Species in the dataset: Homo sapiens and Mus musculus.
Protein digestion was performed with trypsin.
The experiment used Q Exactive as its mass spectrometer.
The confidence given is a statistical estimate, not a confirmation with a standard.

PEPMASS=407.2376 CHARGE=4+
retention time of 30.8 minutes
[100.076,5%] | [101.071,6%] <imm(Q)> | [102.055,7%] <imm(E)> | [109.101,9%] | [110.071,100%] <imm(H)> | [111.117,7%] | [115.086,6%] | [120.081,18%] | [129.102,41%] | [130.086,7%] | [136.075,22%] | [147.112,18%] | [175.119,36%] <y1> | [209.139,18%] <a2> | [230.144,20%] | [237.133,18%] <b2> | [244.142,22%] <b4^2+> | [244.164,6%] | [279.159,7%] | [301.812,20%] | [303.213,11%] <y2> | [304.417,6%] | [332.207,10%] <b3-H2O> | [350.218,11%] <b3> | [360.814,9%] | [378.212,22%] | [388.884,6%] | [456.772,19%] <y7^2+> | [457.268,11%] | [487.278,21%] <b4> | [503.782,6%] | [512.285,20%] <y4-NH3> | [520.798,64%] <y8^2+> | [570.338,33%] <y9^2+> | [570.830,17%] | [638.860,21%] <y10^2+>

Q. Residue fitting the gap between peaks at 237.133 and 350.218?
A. Gap: 113.085 | Match: leucine or isoleucine (L/I) | Residue mass: 113.084

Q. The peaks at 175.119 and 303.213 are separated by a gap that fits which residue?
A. The residue matching the gap of 128.094 is lysine (K), residue mass 128.095.

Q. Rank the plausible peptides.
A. {"HVLHVQLNRPEKR": "near certain"}

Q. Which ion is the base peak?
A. m/z 110.071 corresponds to imm(H), i.e. the immonium ion of histidine.

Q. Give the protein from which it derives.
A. Delta(3,5)-Delta(2,4)-dienoyl-CoA isomerase, mitochondrial (Ech1, O35459, Mus musculus), residues 65 to 77.